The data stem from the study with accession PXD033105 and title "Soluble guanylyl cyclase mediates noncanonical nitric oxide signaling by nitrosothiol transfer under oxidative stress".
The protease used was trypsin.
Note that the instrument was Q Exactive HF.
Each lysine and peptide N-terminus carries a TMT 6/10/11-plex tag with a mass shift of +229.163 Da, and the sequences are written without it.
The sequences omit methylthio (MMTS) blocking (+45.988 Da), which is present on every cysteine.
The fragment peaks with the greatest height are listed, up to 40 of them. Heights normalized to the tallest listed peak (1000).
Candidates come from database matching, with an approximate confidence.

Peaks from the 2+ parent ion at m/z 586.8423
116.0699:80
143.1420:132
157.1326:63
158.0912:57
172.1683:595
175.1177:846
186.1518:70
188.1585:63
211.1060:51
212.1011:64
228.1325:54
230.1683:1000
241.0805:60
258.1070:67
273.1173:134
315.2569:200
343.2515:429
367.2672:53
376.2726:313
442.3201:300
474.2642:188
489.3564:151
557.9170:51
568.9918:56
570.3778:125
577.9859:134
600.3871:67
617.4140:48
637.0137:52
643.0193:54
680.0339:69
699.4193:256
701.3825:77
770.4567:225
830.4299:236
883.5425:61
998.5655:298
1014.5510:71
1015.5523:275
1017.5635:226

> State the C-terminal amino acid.
That is arginine (R).

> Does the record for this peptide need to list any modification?
Nope.

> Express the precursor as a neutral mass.
1171.670 Da, obtained as 2 × (m/z − 1.00728).

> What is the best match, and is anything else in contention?
IVQEALDR
Confidence: very high

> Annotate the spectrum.
158.0912: y1-17 | 175.1177: y1 | 228.1325: VQ internal | 230.1683: tag ion | 258.1070: QE internal | 273.1173: y2-17 | 315.2569: a1 | 343.2515: b1 | 442.3201: b2 | 474.2642: y4 | 570.3778: b3 | 699.4193: b4 | 770.4567: b5 | 830.4299: y7 | 883.5425: b6 | 998.5655: b7

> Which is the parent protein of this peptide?
Mitochondrial potassium channel ATP-binding subunit (Abcb8, Q5RKI8, Rattus norvegicus), residues 631 to 638; the same sequence is also encoded elsewhere (other genes: 2).